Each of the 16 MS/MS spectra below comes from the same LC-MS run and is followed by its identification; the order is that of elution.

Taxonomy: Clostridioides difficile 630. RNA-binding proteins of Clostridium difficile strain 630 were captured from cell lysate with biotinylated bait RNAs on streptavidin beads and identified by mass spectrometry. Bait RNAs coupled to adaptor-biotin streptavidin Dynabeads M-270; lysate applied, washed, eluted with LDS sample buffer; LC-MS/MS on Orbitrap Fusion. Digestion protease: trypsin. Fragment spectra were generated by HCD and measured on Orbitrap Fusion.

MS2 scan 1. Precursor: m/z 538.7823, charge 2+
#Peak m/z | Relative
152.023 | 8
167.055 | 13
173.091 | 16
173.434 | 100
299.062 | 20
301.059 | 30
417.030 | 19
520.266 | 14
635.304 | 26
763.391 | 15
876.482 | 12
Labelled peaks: {"520.266": "y(5)+", "635.304": "y(6)+", "763.391": "y(7)+", "876.482": "y(8)+", "173.091": "a(2)+"}
Proposed sequence: AELKDSTGQK
Estimated probability: 90%
Also possible: none close
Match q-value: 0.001

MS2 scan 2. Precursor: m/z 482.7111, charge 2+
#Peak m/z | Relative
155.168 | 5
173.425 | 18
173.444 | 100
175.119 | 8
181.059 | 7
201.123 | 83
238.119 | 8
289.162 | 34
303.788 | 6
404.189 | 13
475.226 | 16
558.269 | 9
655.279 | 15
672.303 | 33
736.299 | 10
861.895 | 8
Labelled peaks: {"175.119": "y(1)+", "289.162": "y(2)+", "404.189": "y(3)+", "475.226": "y(4)+", "238.119": "y(4)++", "736.299": "y(6)+", "672.303": "y(6)-CH4SO+", "201.123": "a(2)+"}
Proposed sequence: DINM[Oxidation]ADNR
Estimated probability: 99%
Also possible: none close
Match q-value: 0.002

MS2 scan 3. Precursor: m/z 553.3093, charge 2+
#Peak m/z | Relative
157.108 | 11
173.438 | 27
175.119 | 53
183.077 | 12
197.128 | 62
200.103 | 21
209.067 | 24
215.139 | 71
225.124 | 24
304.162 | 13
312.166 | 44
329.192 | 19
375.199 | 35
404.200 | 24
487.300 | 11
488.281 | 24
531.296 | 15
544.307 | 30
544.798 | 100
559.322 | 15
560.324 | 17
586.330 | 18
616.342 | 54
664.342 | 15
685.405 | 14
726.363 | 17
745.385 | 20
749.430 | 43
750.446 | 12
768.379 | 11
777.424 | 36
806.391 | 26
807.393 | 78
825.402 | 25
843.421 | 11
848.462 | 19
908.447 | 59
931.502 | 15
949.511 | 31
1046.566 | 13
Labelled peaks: {"175.119": "y(1)+", "329.192": "y(3)+", "586.330": "y(6)+", "685.405": "y(7)+", "848.462": "y(8)+", "949.511": "y(9)+", "664.342": "b(6)+", "777.424": "b(7)+", "931.502": "b(9)+", "157.108": "y(1)-H2O+", "312.166": "y(3)-NH3+", "749.430": "a(7)+", "544.307": "precursor-H2O++", "544.798": "precursor-NH3++"}
Proposed sequence: RTYVGSIPGR
Estimated probability: 99%
Also possible: none close
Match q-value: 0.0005

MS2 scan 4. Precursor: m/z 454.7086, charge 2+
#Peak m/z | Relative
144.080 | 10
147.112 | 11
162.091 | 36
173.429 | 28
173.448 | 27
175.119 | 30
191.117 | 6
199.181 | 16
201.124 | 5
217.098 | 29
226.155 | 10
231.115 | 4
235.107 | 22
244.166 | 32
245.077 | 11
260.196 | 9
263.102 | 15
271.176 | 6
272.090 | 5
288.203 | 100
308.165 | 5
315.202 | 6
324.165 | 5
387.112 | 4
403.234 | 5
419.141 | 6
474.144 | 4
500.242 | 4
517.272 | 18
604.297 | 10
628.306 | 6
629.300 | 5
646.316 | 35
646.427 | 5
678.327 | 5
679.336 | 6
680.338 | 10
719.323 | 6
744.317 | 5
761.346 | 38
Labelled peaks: {"175.119": "y(1)+", "288.203": "y(2)+", "403.234": "y(3)+", "517.272": "y(4)+", "646.316": "y(5)+", "761.346": "y(6)+", "263.102": "b(2)+", "271.176": "y(2)-NH3+", "500.242": "y(4)-NH3+", "628.306": "y(5)-H2O+", "744.317": "y(6)-NH3+", "235.107": "a(2)+", "245.077": "internal DE", "474.144": "internal DEND"}
Proposed sequence: FDENDIR
Estimated probability: 99%
Also possible: none close
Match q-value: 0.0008

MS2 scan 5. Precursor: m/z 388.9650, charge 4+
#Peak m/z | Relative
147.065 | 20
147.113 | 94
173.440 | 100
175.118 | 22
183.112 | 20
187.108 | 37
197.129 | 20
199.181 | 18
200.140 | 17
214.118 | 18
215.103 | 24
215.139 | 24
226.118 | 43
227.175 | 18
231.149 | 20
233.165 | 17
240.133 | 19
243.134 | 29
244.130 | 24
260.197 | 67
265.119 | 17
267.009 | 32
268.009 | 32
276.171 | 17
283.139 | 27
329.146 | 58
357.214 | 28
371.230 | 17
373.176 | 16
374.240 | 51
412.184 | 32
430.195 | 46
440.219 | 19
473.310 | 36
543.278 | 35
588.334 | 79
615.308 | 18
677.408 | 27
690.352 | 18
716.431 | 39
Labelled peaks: {"147.113": "y(1)+", "260.197": "y(2)+", "374.240": "y(3)+", "473.310": "y(4)+", "588.334": "y(5)+", "716.431": "y(6)+", "690.352": "b(6)+", "357.214": "y(3)-NH3+", "329.146": "internal DVN", "371.230": "internal KEL", "430.195": "internal GDKE"}
Proposed sequence: FGDKELFKDVNLK
Estimated probability: 99%
Also possible: none close
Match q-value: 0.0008

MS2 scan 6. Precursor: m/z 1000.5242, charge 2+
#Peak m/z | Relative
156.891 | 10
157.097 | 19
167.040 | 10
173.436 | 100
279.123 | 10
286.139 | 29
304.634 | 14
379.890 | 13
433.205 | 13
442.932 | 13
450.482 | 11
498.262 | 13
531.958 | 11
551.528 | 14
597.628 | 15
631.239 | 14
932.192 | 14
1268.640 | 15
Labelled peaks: {"498.262": "y(4)+", "1268.640": "y(11)+", "157.097": "b(2)+", "286.139": "b(3)+", "433.205": "b(4)+"}
Proposed sequence: GVEFISVNTDKQALYTSK
Estimated probability: 90%
Also possible: none close
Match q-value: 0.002

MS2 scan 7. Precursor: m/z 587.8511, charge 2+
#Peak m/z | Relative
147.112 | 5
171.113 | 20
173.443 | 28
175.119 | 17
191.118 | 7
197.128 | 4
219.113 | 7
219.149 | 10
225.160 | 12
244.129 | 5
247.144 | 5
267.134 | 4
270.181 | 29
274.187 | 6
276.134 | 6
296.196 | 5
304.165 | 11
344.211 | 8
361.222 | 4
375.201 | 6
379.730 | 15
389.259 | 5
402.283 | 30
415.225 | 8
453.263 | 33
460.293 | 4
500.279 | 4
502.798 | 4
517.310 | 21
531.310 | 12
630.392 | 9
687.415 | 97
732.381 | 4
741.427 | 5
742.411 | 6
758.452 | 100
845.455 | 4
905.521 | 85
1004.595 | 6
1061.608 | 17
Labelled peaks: {"175.119": "y(1)+", "274.187": "y(2)+", "402.283": "y(3)+", "517.310": "y(4)+", "630.392": "y(5)+", "687.415": "y(6)+", "344.211": "y(6)++", "758.452": "y(7)+", "379.730": "y(7)++", "905.521": "y(8)+", "453.263": "y(8)++", "1004.595": "y(9)+", "502.798": "y(9)++", "1061.608": "y(10)+", "531.310": "y(10)++", "171.113": "b(2)+", "270.181": "b(3)+", "500.279": "y(4)-NH3+", "741.427": "y(7)-NH3+", "191.118": "internal FA-CO", "219.113": "internal FA", "219.149": "internal VF-CO", "244.129": "internal DK", "247.144": "internal VF", "276.134": "internal FAG", "304.165": "internal GVF", "375.201": "internal GVFA"}
Proposed sequence: LGVFAGIDKVR
Estimated probability: 99%
Also possible: none close
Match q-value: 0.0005

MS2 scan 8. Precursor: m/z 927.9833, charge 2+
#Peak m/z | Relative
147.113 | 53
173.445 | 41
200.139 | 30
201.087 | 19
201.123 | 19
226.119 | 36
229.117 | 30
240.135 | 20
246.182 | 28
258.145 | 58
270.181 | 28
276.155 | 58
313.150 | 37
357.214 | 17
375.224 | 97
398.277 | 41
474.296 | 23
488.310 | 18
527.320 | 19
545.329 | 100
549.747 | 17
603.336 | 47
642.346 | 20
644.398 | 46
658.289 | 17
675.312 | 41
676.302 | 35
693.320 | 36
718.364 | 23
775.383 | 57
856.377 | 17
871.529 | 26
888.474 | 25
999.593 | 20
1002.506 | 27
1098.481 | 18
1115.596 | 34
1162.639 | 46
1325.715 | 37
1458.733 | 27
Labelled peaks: {"147.113": "y(1)+", "276.155": "y(2)+", "375.224": "y(3)+", "488.310": "y(4)+", "545.329": "y(5)+", "644.398": "y(6)+", "871.529": "y(8)+", "999.593": "y(9)+", "1162.639": "y(10)+", "1325.715": "y(11)+", "201.087": "b(2)+", "693.320": "b(6)+", "856.377": "b(7)+", "1098.481": "b(9)+", "549.747": "b(9)++", "258.145": "y(2)-H2O+", "357.214": "y(3)-H2O+", "527.320": "y(5)-H2O+", "675.312": "b(6)-H2O+", "676.302": "b(6)-NH3+", "201.123": "internal VE-CO", "229.117": "internal VE", "270.181": "internal IVG"}
Proposed sequence: EASNKYYQNIVGIVEK
Estimated probability: 99%
Also possible: none close
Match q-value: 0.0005
Likely interfering peptide: VAKVEDVLNIGDEVEVK, charge 2, m/z 928.51; its peaks: y(2)+ 246.182, b(4)+ 398.277, y(5)+ 603.336, b(6)+ 642.346, y(6)+ 718.364, y(7)+ 775.383, y(9)+ 1002.506, y(10)+ 1115.596, y(13)+ 1458.733

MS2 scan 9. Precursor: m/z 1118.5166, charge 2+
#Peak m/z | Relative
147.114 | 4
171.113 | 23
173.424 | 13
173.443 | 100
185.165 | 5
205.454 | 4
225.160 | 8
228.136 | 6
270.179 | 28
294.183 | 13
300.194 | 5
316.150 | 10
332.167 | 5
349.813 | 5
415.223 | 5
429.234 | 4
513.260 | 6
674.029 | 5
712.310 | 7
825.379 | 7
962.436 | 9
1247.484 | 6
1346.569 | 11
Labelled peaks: {"147.114": "y(1)+", "294.183": "y(2)+", "712.310": "y(6)+", "825.379": "y(7)+", "962.436": "y(8)+", "171.113": "b(2)+", "270.179": "b(3)+", "1346.569": "y(12)-CH4SO+", "316.150": "internal LSD", "429.234": "internal LSDI"}
Proposed sequence: VAVLSDIQGM[Oxidation]EDHLGDMDFK
Estimated probability: 90%
Also possible: none close
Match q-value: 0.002

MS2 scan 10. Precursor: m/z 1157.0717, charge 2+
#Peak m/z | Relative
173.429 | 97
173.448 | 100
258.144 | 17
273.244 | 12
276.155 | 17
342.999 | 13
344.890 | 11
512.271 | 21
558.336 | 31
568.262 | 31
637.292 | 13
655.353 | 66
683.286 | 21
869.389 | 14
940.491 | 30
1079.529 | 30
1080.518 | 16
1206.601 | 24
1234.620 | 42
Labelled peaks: {"276.155": "y(2)+", "568.262": "y(4)+", "683.286": "y(5)+", "869.389": "y(7)+", "1079.529": "y(9)+", "655.353": "b(6)+", "940.491": "b(9)+", "1234.620": "b(11)+", "258.144": "y(2)-H2O+", "512.271": "internal PLSVD"}
Proposed sequence: SAKPRDGIDFFPLSVDYEEK
Estimated probability: 90%
Also possible: none close
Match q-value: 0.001

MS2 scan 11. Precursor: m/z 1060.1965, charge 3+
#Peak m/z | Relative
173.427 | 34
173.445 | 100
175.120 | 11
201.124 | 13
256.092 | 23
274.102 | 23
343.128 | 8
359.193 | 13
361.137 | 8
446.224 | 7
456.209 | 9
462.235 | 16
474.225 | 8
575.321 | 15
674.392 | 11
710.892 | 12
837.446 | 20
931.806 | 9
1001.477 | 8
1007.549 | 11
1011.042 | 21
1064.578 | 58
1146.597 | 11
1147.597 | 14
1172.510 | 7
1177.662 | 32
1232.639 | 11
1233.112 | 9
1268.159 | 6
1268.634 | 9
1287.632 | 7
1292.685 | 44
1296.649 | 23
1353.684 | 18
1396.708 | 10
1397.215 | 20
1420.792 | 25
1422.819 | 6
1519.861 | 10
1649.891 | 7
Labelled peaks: {"175.120": "y(1)+", "462.235": "y(4)+", "575.321": "y(5)+", "674.392": "y(6)+", "837.446": "y(7)+", "1007.549": "y(9)+", "1064.578": "y(10)+", "1177.662": "y(11)+", "1292.685": "y(12)+", "1420.792": "y(13)+", "710.892": "y(13)++", "1519.861": "y(14)+", "1146.597": "y(20)++", "1296.649": "y(24)++", "1396.708": "y(26)++", "274.102": "b(3)+", "474.225": "b(5)+", "1001.477": "b(19)++", "1287.632": "y(24)-H2O++", "256.092": "b(3)-H2O+", "456.209": "b(5)-H2O+", "446.224": "a(5)+", "201.124": "internal IS", "1397.215": "y(26)++ isotope"}
Proposed sequence: GTDISLGAGDKEEEQEVKDLGGLYVIGTER
Estimated probability: 99%
Also possible: none close
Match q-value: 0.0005

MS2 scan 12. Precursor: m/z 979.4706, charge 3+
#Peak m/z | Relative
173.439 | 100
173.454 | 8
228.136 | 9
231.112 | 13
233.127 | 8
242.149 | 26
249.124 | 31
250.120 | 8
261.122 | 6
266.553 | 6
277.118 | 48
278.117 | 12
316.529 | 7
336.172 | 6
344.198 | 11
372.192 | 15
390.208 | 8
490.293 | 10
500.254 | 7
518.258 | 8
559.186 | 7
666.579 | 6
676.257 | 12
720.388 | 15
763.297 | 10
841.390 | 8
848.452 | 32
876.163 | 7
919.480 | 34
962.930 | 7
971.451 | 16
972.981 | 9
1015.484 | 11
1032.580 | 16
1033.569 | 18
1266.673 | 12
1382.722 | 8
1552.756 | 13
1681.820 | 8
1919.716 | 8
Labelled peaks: {"490.293": "y(4)+", "720.388": "y(6)+", "848.452": "y(8)+", "919.480": "y(9)+", "1032.580": "y(10)+", "1266.673": "y(12)+", "1552.756": "y(15)+", "1681.820": "y(16)+", "841.390": "y(16)++", "971.451": "y(18)++", "277.118": "b(2)+", "390.208": "b(3)+", "518.258": "b(4)+", "372.192": "b(3)-H2O+", "500.254": "b(4)-H2O+", "249.124": "a(2)+", "228.136": "internal LN", "233.127": "internal PY-CO", "242.149": "internal IQ", "261.122": "internal PY", "676.257": "internal PYEGND"}
Proposed sequence: EFIQLNYSPYEGNDSFLAGATENTKK
Estimated probability: 90%
Also possible: none close
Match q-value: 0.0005

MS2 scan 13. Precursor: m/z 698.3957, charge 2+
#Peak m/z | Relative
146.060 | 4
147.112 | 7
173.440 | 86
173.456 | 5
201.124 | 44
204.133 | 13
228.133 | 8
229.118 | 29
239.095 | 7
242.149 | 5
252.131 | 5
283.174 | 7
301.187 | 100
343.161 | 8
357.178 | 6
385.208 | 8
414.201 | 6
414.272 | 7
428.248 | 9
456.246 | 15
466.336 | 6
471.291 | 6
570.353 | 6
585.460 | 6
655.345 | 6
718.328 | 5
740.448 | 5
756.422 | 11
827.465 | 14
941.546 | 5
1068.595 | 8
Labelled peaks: {"147.112": "y(1)+", "204.133": "y(2)+", "301.187": "y(3)+", "414.272": "y(4)+", "471.291": "y(5)+", "570.353": "y(6)+", "756.422": "y(8)+", "827.465": "y(9)+", "1068.595": "y(12)+", "229.118": "b(2)+", "385.208": "b(4)+", "456.246": "b(5)+", "283.174": "y(3)-H2O+", "201.124": "a(2)+", "428.248": "a(5)+", "228.133": "internal VGA", "242.149": "internal GAI", "343.161": "internal GEVG", "357.178": "internal AGEV"}
Proposed sequence: DIVGAIAGEVGIPGK
Estimated probability: 99%
Also possible: none close
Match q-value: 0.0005

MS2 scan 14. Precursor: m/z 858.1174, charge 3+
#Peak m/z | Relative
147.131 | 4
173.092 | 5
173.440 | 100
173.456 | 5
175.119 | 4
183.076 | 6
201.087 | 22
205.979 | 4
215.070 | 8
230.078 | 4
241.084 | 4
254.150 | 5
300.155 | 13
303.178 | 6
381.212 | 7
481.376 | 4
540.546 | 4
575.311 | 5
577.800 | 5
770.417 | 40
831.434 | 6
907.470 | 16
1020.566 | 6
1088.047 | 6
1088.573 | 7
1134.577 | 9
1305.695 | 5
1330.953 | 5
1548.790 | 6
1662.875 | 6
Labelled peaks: {"175.119": "y(1)+", "303.178": "y(2)+", "770.417": "y(6)+", "907.470": "y(7)+", "1020.566": "y(8)+", "1548.790": "y(13)+", "831.434": "y(14)++", "201.087": "b(2)+", "300.155": "b(3)+", "183.076": "b(2)-H2O+", "381.212": "b(4)-H2O+", "173.092": "a(2)+", "230.078": "internal ND"}
Proposed sequence: EAVVALNDVLDEGLNLHPLQEQR
Estimated probability: 90%
Also possible: none close
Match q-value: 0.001

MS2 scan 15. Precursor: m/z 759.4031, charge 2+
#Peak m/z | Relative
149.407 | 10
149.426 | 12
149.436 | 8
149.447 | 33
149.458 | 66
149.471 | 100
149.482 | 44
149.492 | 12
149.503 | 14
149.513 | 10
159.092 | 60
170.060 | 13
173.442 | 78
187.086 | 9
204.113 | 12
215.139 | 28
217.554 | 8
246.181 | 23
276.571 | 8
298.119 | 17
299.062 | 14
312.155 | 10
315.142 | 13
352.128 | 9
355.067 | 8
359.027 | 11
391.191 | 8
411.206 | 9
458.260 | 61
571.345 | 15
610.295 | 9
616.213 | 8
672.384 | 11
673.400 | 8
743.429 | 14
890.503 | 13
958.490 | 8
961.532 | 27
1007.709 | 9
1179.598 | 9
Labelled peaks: {"246.181": "y(2)+", "458.260": "y(4)+", "571.345": "y(5)+", "672.384": "y(6)+", "743.429": "y(7)+", "890.503": "y(8)+", "961.532": "y(9)+", "411.206": "b(3)-H2O+", "610.295": "b(5)-H2O+", "215.139": "a(2)+", "312.155": "internal PDV", "159.092": "imm W"}
Proposed sequence: EIWQAFATLPDVK
Estimated probability: 99%
Also possible: none close
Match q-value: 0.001

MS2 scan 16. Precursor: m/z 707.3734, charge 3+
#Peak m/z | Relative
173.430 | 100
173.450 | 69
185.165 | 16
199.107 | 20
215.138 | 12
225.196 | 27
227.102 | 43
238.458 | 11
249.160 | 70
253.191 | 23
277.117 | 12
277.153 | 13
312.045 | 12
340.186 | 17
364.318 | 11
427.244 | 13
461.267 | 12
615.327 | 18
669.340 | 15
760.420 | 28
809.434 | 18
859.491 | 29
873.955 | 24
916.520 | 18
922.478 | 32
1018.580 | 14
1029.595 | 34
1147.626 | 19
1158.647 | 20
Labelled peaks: {"1018.580": "y(9)+", "1147.626": "y(10)+", "809.434": "y(14)++", "873.955": "y(15)++", "922.478": "y(16)++", "615.327": "y(16)+++", "277.153": "b(2)+", "249.160": "a(2)+", "340.186": "internal IPE"}
Proposed sequence: YIPEIDELEKDLELTTAK
Estimated probability: 90%
Also possible: none close
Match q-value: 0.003